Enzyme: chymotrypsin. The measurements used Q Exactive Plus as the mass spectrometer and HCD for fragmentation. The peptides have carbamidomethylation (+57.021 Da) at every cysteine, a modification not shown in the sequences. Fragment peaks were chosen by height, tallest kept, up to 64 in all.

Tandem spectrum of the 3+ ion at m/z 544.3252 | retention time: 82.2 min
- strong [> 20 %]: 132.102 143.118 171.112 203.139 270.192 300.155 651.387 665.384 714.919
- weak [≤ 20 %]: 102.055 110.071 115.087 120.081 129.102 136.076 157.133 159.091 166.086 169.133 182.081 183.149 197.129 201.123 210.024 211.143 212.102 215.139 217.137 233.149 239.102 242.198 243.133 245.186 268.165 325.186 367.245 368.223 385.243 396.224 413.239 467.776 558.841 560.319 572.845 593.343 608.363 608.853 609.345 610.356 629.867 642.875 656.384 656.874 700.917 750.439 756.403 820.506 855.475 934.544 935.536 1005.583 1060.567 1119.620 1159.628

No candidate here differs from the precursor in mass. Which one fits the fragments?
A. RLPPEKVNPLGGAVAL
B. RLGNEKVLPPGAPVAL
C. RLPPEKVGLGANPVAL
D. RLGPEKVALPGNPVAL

Option A, RLPPEKVNPLGGAVAL.

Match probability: 99%
Ions assigned: {"y1": 132.102, "y2": 203.139, "b2": 270.192, "b3": 367.245, "b5": 593.343, "b7": 820.506, "b8": 934.544, "b8++": 467.776, "b10++": 572.845, "b12++": 629.867, "b13++": 665.384, "b14++": 714.919, "b15++": 750.439, "b13-H2O++": 656.384, "b13-NH3++": 656.874, "a2": 242.198, "LG-CO internal": 143.118, "LG internal": 171.112, "LP-CO internal": 183.149, "LP internal": 211.143, "NP internal": 212.102, "PLG internal": 268.165, "NPL internal": 325.186, "PLGGA internal": 396.224, "Imm-E": 102.055}